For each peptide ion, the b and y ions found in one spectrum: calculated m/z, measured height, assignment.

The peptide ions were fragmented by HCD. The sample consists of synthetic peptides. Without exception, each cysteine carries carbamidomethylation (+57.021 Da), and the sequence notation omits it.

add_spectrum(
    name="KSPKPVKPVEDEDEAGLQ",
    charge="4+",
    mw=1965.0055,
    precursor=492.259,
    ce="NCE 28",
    peak_list={
    147.076: (803, "y1"),
    216.134: (13, "b2"),
    260.160: (80, "y2"),
    317.182: (20, "y3"),
    441.282: (29, "b4"),
    483.924: (63, "b13+++"),
    526.939: (211, "b14+++"),
    545.835: (19, "b10++"),
    550.618: (107, "b15+++"),
    569.625: (106, "b16+++"),
    603.348: (33, "b11++"),
    637.403: (19, "b6"),
    667.869: (38, "b12++"),
    725.383: (127, "b13++"),
    789.904: (465, "b14++"),
    825.423: (59, "b15++"),
    853.933: (1000, "b16++")
}
)

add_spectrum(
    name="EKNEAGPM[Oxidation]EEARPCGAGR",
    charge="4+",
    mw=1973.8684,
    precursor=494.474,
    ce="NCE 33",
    peak_list={
    175.119: (33, "y1"),
    232.140: (12, "y2"),
    258.145: (22, "b2"),
    309.145: (45, "y6++"),
    360.199: (28, "y4"),
    363.674: (23, "b7++"),
    387.195: (36, "y7++"),
    417.185: (14, "y11+++"),
    422.714: (404, "y8++"),
    449.536: (678, "y12+++"),
    468.543: (113, "y13+++"),
    487.235: (394, "y9++"),
    492.222: (46, "y14+++"),
    501.230: (19, "b4"),
    520.230: (12, "y5"),
    551.757: (1000, "y10++"),
    558.240: (9, "b15+++"),
    572.267: (19, "b5"),
    615.949: (21, "y17+++"),
    617.282: (113, "y6"),
    625.274: (375, "y11++"),
    629.289: (72, "b6"),
    673.801: (81, "y12++"),
    702.311: (70, "y13++"),
    737.830: (36, "y14++")
}
)

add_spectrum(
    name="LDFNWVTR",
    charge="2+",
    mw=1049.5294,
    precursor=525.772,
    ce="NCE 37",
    peak_list={
    175.119: (405, "y1"),
    229.118: (493, "b2"),
    276.167: (454, "y2"),
    281.161: (8, "y4++"),
    338.182: (3, "y5++"),
    375.235: (632, "y3"),
    376.187: (33, "b3"),
    411.716: (3, "y6++"),
    490.230: (15, "b4"),
    561.314: (841, "y4"),
    675.357: (780, "y5"),
    822.426: (1000, "y6"),
    876.425: (10, "b7"),
    937.453: (738, "y7")
}
)

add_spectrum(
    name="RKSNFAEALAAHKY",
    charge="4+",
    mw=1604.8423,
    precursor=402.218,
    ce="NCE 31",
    peak_list={
    182.081: (995, "y1"),
    224.121: (101, "y3++"),
    243.643: (24, "b4++"),
    259.640: (162, "y4++"),
    285.203: (74, "b2"),
    295.158: (281, "y5++"),
    302.159: (42, "b8+++"),
    310.176: (727, "y2"),
    317.177: (55, "b5++"),
    351.700: (136, "y6++"),
    352.696: (400, "b6++"),
    372.235: (54, "b3"),
    387.212: (111, "b11+++"),
    387.219: (111, "y7++"),
    417.217: (723, "b7++"),
    447.235: (638, "y3"),
    451.740: (35, "y8++"),
    452.735: (1000, "b8++"),
    486.278: (196, "b4"),
    487.259: (129, "y9++"),
    509.277: (100, "b9++"),
    518.272: (485, "y4"),
    589.309: (798, "y5"),
    633.347: (120, "b5"),
    702.393: (153, "y6"),
    704.384: (193, "b6"),
    773.430: (124, "y7"),
    833.426: (144, "b7"),
    902.473: (26, "y8"),
    904.464: (192, "b8")
}
)

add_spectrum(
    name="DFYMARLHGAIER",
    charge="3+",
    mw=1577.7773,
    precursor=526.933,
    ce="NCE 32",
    peak_list={
    175.119: (146, "y1"),
    263.103: (132, "b2"),
    304.162: (13, "y2"),
    341.685: (32, "y6++"),
    398.227: (8, "y7++"),
    417.246: (19, "y3"),
    426.166: (29, "b3"),
    476.278: (45, "y8++"),
    488.283: (47, "y4"),
    511.796: (279, "y9++"),
    545.304: (146, "y5"),
    577.317: (641, "y10++"),
    658.848: (1000, "y11++"),
    682.363: (38, "y6"),
    732.382: (24, "y12++"),
    784.345: (18, "b6"),
    795.447: (21, "y7"),
    897.429: (20, "b7")
}
)

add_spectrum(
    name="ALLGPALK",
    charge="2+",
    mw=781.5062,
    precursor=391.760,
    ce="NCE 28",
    peak_list={
    147.113: (30, "y1"),
    185.128: (415, "b2"),
    214.647: (27, "y4++"),
    260.197: (96, "y2"),
    298.213: (18, "b3"),
    299.700: (48, "y6++"),
    331.234: (12, "y3"),
    355.234: (11, "b4"),
    356.242: (15, "y7++"),
    428.287: (208, "y4"),
    452.287: (118, "b5"),
    485.308: (553, "y5"),
    523.324: (6, "b6"),
    598.392: (1000, "y6"),
    711.476: (23, "y7")
}
)